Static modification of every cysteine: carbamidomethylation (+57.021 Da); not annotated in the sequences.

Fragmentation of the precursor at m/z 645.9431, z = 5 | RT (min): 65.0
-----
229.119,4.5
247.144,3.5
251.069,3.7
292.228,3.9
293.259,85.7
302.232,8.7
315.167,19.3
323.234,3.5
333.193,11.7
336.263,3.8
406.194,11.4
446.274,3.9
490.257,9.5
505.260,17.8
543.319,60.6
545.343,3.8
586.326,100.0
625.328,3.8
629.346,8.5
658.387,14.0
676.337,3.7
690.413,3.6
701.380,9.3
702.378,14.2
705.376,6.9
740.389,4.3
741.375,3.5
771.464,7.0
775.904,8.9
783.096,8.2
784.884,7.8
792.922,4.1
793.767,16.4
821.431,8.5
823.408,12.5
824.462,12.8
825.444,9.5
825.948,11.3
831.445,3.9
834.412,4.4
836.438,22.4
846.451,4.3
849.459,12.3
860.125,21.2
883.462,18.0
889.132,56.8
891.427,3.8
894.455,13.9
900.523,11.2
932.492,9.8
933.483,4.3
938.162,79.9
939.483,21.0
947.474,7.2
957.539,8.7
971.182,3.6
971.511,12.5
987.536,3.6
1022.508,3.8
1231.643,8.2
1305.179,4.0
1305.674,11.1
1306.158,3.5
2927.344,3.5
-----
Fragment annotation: int(VF) 247.144, b3 315.167, y4 406.194, y5 505.260, y6-H2O 586.326, y7 701.380, y14^2 824.462, y21^3 836.438, y8-H2O 846.451, y22^3 860.125, y23^3 889.132, y24^3 938.162, y25^3 971.182
Peptide call: SQVVFSAEELIYPDRRLETKYPVVSDGK
Certainty: fairly high
PTMs: none
Chemical formula: C145H229N37O46
Error: +2.3 ppm
Intensity explained: 41%
Bonds covered: 9 of 27
Protein: Procollagen-lysine,2-oxoglutarate 5-dioxygenase 1 (PLOD1, Q02809)
Stretches of unproven order: S1-V3, E8-D14, R15-Y21, P22-V23, S25-K28

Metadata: The sample analysed here came from Homo sapiens. Protease: trypsin. Fragmentation = HCD.